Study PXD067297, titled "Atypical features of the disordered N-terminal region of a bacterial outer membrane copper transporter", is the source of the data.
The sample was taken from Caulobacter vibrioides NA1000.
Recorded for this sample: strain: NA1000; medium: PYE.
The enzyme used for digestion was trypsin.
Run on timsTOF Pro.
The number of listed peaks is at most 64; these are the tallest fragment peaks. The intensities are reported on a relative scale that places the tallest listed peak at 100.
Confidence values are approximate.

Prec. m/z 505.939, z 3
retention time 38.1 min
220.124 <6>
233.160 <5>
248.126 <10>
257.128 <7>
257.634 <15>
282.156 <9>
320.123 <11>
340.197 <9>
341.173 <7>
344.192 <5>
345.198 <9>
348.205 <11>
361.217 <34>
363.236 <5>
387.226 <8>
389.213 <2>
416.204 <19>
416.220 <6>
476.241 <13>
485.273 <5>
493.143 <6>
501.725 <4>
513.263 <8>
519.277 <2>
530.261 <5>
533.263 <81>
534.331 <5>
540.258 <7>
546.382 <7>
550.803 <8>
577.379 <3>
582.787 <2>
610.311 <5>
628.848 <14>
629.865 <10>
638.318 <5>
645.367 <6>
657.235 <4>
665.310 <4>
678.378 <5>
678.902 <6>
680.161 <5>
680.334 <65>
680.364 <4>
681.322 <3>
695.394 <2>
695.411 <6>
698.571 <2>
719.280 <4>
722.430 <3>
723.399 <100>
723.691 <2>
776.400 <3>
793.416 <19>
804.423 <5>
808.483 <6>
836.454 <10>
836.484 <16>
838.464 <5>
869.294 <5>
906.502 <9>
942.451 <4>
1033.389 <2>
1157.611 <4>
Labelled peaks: y(3) +VSR 361.22, y(4) +D 476.24, y(5) +G 533.26, y(6) +F 680.33, y(7) +L 793.42, y(8) +I 906.50, y(10)²⁺ +PP 550.80, y(11)²⁺ +R 628.85, y(12)²⁺ +V 678.38, b(3) +C[+57.0215]VR 416.20, b(4) +P 513.26, b(4)²⁺ 257.13, b(5) +P 610.31, b(6) +I 723.40, b(7) +L 836.48, y(3)-NH3 344.19, y(7)-NH3 776.40, b(4)-H2O²⁺ 248.13, a(6) 695.39, a(7) 808.48, int FGD 320.12
Sequence: C[+57.0215]VRPPILFGDVSR - 99%
Monoisotopic mass: 1514.8028 Da
Explained intensity: 65%
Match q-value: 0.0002
Taxon: Caulobacter vibrioides
Observed mass: 1514.795 Da
Residues the ladder does not order: V11-R13